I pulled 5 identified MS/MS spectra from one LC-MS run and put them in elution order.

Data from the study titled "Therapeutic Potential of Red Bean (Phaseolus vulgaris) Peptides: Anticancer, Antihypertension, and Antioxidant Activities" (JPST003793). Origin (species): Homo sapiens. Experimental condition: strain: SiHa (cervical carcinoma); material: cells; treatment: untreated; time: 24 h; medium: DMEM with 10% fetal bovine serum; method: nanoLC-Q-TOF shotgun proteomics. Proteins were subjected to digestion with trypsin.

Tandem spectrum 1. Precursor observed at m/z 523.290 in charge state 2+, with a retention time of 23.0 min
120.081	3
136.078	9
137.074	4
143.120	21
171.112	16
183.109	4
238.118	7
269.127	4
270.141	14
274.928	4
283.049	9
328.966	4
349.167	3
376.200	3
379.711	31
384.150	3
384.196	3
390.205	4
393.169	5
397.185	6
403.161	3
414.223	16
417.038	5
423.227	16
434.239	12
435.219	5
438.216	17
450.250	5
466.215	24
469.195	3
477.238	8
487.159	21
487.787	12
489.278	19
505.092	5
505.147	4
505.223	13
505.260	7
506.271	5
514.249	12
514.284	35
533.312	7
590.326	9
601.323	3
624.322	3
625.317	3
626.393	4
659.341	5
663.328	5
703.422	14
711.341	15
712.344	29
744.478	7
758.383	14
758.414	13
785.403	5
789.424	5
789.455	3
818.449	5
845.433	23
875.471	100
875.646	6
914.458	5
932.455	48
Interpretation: AVGDGIVLC[+71.0371]K
Confidence: good, 90%
Runners-up: none close
Measured neutral mass: 1044.565 Da
Peak assignments:
120.081	3	?
136.078	9	?
137.074	4	?
143.120	21	a2+
171.112	16	b2+
183.109	4	?
238.118	7	?
269.127	4	?
270.141	14	?
274.928	4	?
283.049	9	?
328.966	4	?
349.167	3	?
376.200	3	?
379.711	31	?
384.150	3	?
384.196	3	?
390.205	4	?
393.169	5	?
397.185	6	?
403.161	3	?
414.223	16	?
417.038	5	?
423.227	16	?
434.239	12	y3+
435.219	5	?
438.216	17	?
450.250	5	?
466.215	24	?
469.195	3	?
477.238	8	?
487.159	21	?
487.787	12	?
489.278	19	?
505.092	5	?
505.147	4	?
505.223	13	?
505.260	7	?
506.271	5	?
514.249	12	?
514.284	35	precursor-H2O++
533.312	7	y4+
590.326	9	?
601.323	3	?
624.322	3	?
625.317	3	?
626.393	4	?
659.341	5	?
663.328	5	?
703.422	14	y6+
711.341	15	?
712.344	29	?
744.478	7	?
758.383	14	?
758.414	13	?
785.403	5	?
789.424	5	?
789.455	3	?
818.449	5	y7+
845.433	23	?
875.471	100	y8+
875.646	6	?
914.458	5	?
932.455	48	?

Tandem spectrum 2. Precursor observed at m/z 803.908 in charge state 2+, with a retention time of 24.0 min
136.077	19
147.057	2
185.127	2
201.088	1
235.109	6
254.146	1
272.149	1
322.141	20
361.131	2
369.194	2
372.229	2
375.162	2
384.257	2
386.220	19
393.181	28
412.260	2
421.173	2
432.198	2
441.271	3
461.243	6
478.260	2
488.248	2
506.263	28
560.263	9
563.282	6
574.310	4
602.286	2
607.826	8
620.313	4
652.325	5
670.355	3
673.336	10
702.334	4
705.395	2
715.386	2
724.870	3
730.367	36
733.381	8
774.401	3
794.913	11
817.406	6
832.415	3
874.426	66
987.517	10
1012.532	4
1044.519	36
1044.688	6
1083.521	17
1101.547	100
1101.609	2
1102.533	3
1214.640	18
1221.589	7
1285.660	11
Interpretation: SAYALGGLGSGIC[+71.0371]PNR
Confidence: good, 90%
Runners-up: none close
Protein match: Carbamoyl-phosphate synthase [ammonia], mitochondrial (CPS1, P31327) | Position in protein: 588-603 | Measured neutral mass: 1605.801 Da
Peak assignments:
136.077	19	Imm-Y
147.057	2	?
185.127	2	?
201.088	1	?
235.109	6	internal AY
254.146	1	?
272.149	1	?
322.141	20	b3+
361.131	2	?
369.194	2	y3-NH3+
372.229	2	?
375.162	2	b4-H2O+
384.257	2	?
386.220	19	y3+
393.181	28	b4+
412.260	2	?
421.173	2	?
432.198	2	?
441.271	3	?
461.243	6	?
478.260	2	?
488.248	2	b5-H2O+
506.263	28	b5+
560.263	9	y4+
563.282	6	b6+
574.310	4	?
602.286	2	b7-H2O+
607.826	8	y12++
620.313	4	b7+
652.325	5	?
670.355	3	?
673.336	10	y5+
702.334	4	?
705.395	2	a8+
715.386	2	b8-H2O+
724.870	3	y14++
730.367	36	y6+
733.381	8	b8+
774.401	3	?
794.913	11	precursor-H2O++
817.406	6	y7+
832.415	3	?
874.426	66	y8+
987.517	10	y9+
1012.532	4	?
1044.519	36	y10+
1044.688	6	?
1083.521	17	y11-H2O+
1101.547	100	y11+
1101.609	2	?
1102.533	3	?
1214.640	18	y12+
1221.589	7	b13+
1285.660	11	y13+

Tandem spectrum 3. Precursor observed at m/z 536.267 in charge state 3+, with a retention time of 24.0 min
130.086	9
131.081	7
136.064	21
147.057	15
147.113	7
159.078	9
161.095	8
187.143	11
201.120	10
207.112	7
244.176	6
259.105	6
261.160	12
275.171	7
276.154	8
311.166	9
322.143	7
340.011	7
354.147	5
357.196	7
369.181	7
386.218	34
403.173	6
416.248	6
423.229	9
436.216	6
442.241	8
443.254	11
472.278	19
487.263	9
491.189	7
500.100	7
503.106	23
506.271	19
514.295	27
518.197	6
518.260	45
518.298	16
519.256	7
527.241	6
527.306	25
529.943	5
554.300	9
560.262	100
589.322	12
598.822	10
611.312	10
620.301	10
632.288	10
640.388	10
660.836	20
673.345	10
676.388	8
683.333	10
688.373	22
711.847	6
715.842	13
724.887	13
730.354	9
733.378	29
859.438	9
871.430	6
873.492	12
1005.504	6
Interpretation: SAYALGGLGSGIC[+71.0371]PNR
Confidence: good, 90%
Runners-up: none close
Protein match: Carbamoyl-phosphate synthase [ammonia], mitochondrial (CPS1, P31327) | Position in protein: 588-603 | Measured neutral mass: 1605.779 Da
Peak assignments:
130.086	9	?
131.081	7	a2+
136.064	21	?
147.057	15	?
147.113	7	?
159.078	9	b2+
161.095	8	?
187.143	11	?
201.120	10	?
207.112	7	?
244.176	6	?
259.105	6	?
261.160	12	?
275.171	7	?
276.154	8	?
311.166	9	?
322.143	7	b3+
340.011	7	?
354.147	5	?
357.196	7	?
369.181	7	y3-NH3+
386.218	34	y3+
403.173	6	?
416.248	6	?
423.229	9	?
436.216	6	?
442.241	8	?
443.254	11	?
472.278	19	?
487.263	9	?
491.189	7	?
500.100	7	?
503.106	23	?
506.271	19	b5+
514.295	27	?
518.197	6	?
518.260	45	?
518.298	16	?
519.256	7	?
527.241	6	?
527.306	25	?
529.943	5	?
554.300	9	?
560.262	100	y4+
589.322	12	?
598.822	10	y12-H2O++
611.312	10	?
620.301	10	b7+
632.288	10	?
640.388	10	?
660.836	20	?
673.345	10	y5+
676.388	8	?
683.333	10	?
688.373	22	?
711.847	6	?
715.842	13	?
724.887	13	?
730.354	9	y6+
733.378	29	b8+
859.438	9	b10-H2O+
871.430	6	?
873.492	12	?
1005.504	6	?

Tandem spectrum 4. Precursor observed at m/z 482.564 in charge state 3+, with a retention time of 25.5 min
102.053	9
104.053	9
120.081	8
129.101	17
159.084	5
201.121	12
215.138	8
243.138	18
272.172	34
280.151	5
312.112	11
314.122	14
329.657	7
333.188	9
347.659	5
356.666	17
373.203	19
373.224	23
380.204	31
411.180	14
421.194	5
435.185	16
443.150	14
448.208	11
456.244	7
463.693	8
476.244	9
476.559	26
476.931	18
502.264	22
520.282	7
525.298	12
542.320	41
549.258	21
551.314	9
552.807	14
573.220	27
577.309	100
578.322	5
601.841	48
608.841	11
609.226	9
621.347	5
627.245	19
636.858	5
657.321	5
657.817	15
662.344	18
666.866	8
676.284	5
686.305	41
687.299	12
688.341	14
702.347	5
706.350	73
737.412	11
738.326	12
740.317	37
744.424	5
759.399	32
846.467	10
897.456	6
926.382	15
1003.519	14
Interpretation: MC[+71.0371]HPSIEGFTPR
Confidence: good, 90%
Runners-up: none close
Protein match: Carbamoyl-phosphate synthase [ammonia], mitochondrial (CPS1, P31327) | Position in protein: 815-826 | Measured neutral mass: 1444.670 Da
Peak assignments:
102.053	9	Imm-E
104.053	9	Imm-M
120.081	8	Imm-F
129.101	17	?
159.084	5	?
201.121	12	internal SI
215.138	8	?
243.138	18	?
272.172	34	y2+
280.151	5	y5-H2O++
312.112	11	internal C[+71.0371]H
314.122	14	b5++
329.657	7	?
333.188	9	?
347.659	5	?
356.666	17	?
373.203	19	?
373.224	23	y3+
380.204	31	?
411.180	14	?
421.194	5	?
435.185	16	b7++
443.150	14	b3+
448.208	11	?
456.244	7	?
463.693	8	b8++
476.244	9	?
476.559	26	precursor-H2O+++
476.931	18	?
502.264	22	y9++
520.282	7	y4+
525.298	12	?
542.320	41	?
549.258	21	?
551.314	9	?
552.807	14	?
573.220	27	?
577.309	100	y5+
578.322	5	?
601.841	48	?
608.841	11	?
609.226	9	b5-H2O+
621.347	5	?
627.245	19	b5+
636.858	5	?
657.321	5	?
657.817	15	y11++
662.344	18	?
666.866	8	?
676.284	5	?
686.305	41	?
687.299	12	?
688.341	14	y6-H2O+
702.347	5	?
706.350	73	y6+
737.412	11	?
738.326	12	?
740.317	37	b6+
744.424	5	?
759.399	32	?
846.467	10	?
897.456	6	?
926.382	15	b8+
1003.519	14	y9+

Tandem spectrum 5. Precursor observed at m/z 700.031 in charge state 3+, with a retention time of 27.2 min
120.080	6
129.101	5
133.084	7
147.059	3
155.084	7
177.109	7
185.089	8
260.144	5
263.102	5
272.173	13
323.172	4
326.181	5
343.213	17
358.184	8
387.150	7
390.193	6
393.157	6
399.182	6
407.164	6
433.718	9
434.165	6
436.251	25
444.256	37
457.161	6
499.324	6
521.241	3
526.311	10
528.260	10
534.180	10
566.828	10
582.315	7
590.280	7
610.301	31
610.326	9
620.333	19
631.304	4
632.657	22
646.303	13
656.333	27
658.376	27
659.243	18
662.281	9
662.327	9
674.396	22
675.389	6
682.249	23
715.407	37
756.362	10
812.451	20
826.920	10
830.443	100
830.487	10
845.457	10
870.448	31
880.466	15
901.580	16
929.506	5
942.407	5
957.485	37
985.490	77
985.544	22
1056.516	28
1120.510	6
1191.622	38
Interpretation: [+42.0106]-AAPGPALC[+71.0371]LFDVDGTLTAPR
Confidence: good, 90%
Runners-up: none close
Protein match: Phosphomannomutase 2 (PMM2, O15305) | Position in protein: 2-21 | Measured neutral mass: 2097.071 Da
Peak assignments:
120.080	6	Imm-F
129.101	5	?
133.084	7	?
147.059	3	?
155.084	7	?
177.109	7	?
185.089	8	b2+
260.144	5	?
263.102	5	?
272.173	13	y2+
323.172	4	internal APGP
326.181	5	y3-NH3+
343.213	17	y3+
358.184	8	?
387.150	7	internal DVDG
390.193	6	?
393.157	6	?
399.182	6	?
407.164	6	?
433.718	9	?
434.165	6	?
436.251	25	?
444.256	37	y4+
457.161	6	?
499.324	6	?
521.241	3	?
526.311	10	?
528.260	10	?
534.180	10	?
566.828	10	?
582.315	7	?
590.280	7	?
610.301	31	internal PGPALC[+71.0371]
610.326	9	?
620.333	19	b7+
631.304	4	?
632.657	22	?
646.303	13	?
656.333	27	?
658.376	27	y6+
659.243	18	?
662.281	9	?
662.327	9	?
674.396	22	?
675.389	6	?
682.249	23	?
715.407	37	y7+
756.362	10	?
812.451	20	?
826.920	10	?
830.443	100	y8+
830.487	10	?
845.457	10	?
870.448	31	?
880.466	15	y16++
901.580	16	?
929.506	5	y9+
942.407	5	?
957.485	37	y18++
985.490	77	?
985.544	22	?
1056.516	28	?
1120.510	6	?
1191.622	38	y11+